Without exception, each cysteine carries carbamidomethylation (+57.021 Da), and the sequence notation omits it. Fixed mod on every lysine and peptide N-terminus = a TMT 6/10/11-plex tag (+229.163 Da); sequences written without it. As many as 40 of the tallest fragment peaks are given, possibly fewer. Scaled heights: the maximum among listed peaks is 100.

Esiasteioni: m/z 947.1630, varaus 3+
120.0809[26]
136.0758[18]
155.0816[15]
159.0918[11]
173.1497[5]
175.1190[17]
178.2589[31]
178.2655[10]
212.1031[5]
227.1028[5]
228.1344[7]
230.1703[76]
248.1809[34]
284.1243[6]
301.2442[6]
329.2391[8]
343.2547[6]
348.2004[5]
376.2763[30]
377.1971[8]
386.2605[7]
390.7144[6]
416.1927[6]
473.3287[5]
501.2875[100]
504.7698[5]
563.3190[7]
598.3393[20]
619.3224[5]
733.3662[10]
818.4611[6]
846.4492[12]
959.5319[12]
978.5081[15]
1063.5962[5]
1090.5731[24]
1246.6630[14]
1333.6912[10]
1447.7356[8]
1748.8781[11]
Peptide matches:
- VGDPPPEGLPGFNSGVMLLNLEAMR (99%)
Calculated mass: 2838.4611 Da | Explained intensity: 69% | Bonds covered: 16 of 24 | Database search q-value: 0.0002 | Precursor neutral mass: 2838.467 Da | Residues the ladder does not order: P5-G8, P10-F12, G15-V16, L21-E22, A23-M24
Fragment annotation:
120.0809[26] imm F
136.0758[18] none
155.0816[15] internal PG
159.0918[11] none
173.1497[5] none
175.1190[17] y1
178.2589[31] none
178.2655[10] none
212.1031[5] none
227.1028[5] internal PE
228.1344[7] internal LN
230.1703[76] intact tag
248.1809[34] none
284.1243[6] internal PEG
301.2442[6] a1
329.2391[8] b1
343.2547[6] none
348.2004[5] none
376.2763[30] none
377.1971[8] y3
386.2605[7] b2
390.7144[6] none
416.1927[6] internal PGFN
473.3287[5] none
501.2875[100] b3
504.7698[5] none
563.3190[7] none
598.3393[20] b4
619.3224[5] y5
733.3662[10] y6
818.4611[6] none
846.4492[12] y7
959.5319[12] y8
978.5081[15] b8
1063.5962[5] none
1090.5731[24] y9
1246.6630[14] y11
1333.6912[10] y12
1447.7356[8] y13
1748.8781[11] y16

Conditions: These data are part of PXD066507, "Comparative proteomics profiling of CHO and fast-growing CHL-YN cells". The sample was taken from Cricetulus griseus. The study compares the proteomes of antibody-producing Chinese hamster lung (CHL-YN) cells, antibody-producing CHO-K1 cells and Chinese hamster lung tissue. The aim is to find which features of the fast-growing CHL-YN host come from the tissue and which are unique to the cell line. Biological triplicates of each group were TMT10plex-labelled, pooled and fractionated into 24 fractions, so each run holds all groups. Recorded for this sample: tmt channels: CHO-K1-IgG cells, CHL-YN-IgG cells, lung tissue (triplicates); fraction: 12. Digested with trypsin. Instrument = Orbitrap Fusion Lumos; fragmentation = HCD.